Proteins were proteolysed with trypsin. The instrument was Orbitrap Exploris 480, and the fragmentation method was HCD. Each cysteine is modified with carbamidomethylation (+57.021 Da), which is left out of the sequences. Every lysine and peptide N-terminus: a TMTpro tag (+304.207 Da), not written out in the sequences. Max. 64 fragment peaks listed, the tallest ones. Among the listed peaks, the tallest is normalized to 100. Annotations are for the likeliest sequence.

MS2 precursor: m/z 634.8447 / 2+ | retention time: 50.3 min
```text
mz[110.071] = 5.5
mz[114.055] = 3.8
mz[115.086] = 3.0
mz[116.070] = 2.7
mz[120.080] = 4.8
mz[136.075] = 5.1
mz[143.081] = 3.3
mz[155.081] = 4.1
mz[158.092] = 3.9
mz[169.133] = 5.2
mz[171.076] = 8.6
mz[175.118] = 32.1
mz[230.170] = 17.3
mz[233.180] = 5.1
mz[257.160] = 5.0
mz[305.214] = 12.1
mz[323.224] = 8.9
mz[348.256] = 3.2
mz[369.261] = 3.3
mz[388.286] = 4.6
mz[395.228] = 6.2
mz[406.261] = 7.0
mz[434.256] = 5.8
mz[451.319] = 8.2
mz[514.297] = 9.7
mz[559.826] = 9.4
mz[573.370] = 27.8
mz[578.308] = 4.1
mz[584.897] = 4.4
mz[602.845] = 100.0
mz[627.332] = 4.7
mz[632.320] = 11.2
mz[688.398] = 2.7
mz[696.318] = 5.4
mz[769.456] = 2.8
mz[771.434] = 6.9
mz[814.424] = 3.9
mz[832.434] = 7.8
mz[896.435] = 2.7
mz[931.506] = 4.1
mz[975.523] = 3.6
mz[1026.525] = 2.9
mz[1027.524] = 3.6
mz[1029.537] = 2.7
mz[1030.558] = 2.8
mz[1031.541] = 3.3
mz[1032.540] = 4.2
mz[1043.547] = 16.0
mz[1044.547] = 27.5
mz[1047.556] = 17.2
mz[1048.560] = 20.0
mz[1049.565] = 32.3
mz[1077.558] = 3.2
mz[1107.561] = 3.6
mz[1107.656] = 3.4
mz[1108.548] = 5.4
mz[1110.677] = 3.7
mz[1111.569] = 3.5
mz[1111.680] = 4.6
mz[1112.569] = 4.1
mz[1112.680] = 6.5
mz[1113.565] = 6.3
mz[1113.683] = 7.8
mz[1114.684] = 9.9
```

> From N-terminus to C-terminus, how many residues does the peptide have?
The peptide has 8 residues.

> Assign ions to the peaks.
175.118 is y1+ +R, 573.370 is y5+, 688.398 is y6+ +D, 434.256 is b1+ +E, 696.318 is b3+ +M(ox)D, 896.435 is b5+ +LS, 158.092 is y1-NH3+, 257.160 is y2-NH3+, 771.434 is y7-CH4SO+, 632.320 is b3-CH4SO+, 832.434 is b5-CH4SO+, 931.506 is b6-CH4SO+, 406.261 is a1+, 602.845 is p-CH4SO++, 305.214 is cleaved tag

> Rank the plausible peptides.
EM(ox)DLSVVR
Match probability: 0.99
Runners-up: none

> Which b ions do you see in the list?
b1, b3 and b5.